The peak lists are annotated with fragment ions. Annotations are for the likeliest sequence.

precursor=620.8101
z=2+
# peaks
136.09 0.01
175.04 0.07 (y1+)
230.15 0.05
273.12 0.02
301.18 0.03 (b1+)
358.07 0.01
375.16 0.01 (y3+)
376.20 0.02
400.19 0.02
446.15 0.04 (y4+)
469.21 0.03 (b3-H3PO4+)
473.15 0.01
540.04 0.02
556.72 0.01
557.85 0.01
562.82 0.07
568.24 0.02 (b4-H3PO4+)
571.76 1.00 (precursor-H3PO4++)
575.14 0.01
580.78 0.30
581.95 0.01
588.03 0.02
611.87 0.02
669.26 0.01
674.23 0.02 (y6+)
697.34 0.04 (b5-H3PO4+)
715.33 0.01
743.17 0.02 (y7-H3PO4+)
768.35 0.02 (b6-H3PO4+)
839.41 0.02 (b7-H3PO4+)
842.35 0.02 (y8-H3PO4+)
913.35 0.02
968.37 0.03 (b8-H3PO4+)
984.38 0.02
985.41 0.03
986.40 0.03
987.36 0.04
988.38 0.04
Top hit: (+229.16)-AVS(+79.97)VEAAER
Chance of being right: 99%
PTMs: a TMT 6/10/11-plex tag on the N-terminus and phosphorylation on S3; Calculated monoisotopic mass: 1239.6063 Da; Error: -0.5 ppm; Explained intensity: 63%; Backbone bonds with an ion: 5 of 8; Organism: Homo sapiens; Precursor neutral mass: 1239.606 Da; Order not shown by the fragments: V2-S3, V4-E5, A7-E8

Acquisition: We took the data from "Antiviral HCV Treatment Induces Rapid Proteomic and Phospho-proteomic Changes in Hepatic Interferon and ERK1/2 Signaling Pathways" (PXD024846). Sample source (organism): Homo sapiens. Recorded for this sample: material: liver biopsy; clinical group: chronic hepatitis C virus infection; treatment: before and after direct-acting antiviral therapy mixed in TMT plex. The experiment used Orbitrap Fusion as its mass spectrometer. Low-resolution MS/MS; allow 0.5 m/z on fragment masses.